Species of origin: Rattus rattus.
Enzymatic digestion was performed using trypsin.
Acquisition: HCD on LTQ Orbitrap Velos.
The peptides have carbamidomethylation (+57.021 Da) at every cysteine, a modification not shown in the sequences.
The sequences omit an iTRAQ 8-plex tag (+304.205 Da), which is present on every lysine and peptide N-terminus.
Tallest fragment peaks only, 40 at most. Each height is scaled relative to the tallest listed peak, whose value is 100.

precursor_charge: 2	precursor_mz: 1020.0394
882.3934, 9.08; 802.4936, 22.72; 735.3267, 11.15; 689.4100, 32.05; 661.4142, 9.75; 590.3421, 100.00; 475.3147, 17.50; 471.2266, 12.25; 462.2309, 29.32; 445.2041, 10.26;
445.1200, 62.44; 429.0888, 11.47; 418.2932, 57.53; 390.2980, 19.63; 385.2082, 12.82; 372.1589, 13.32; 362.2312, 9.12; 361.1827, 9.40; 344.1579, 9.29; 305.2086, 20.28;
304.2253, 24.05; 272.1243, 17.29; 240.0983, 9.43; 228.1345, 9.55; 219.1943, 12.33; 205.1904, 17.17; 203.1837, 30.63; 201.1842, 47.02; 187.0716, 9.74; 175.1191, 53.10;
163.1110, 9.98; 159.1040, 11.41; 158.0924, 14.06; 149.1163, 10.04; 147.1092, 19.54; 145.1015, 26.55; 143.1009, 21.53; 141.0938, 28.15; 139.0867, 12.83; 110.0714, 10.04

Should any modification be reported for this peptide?
Modifications to report: none.

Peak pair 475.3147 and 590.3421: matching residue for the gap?
The observed gap, 115.0274, agrees with the residue mass of aspartate (D), 115.0269.

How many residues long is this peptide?
16 residues.

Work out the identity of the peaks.
175.1191 (y(1)), 361.1827 (y(3)), 462.2309 (y(4)), 735.3267 (y(7)), 882.3934 (y(8)), 418.2932 (b(1)), 475.3147 (b(2)), 590.3421 (b(3)), 689.4100 (b(4)), 802.4936 (b(5)), 158.0924 (y(1)-NH3), 344.1579 (y(3)-NH3), 445.2041 (y(4)-NH3), 390.2980 (a(1)), 661.4142 (a(4)), 187.0716 (int(GE)), 228.1345 (int(VQ)), 272.1243 (int(GDV)), 385.2082 (int(GDVL)), 305.2086 (intact tag)

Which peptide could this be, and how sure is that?
IGDVLVQQFSGETGER [99%]

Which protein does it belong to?
Rho/Rac guanine nucleotide exchange factor 18 (Arhgef18, A0A8I5ZLL3, Rattus norvegicus), residues 565 to 580 (shared; other genes: 1).

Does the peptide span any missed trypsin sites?
Missed sites: 0.

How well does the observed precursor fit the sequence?
Calc. m/z 1020.0392, error +0.2 ppm.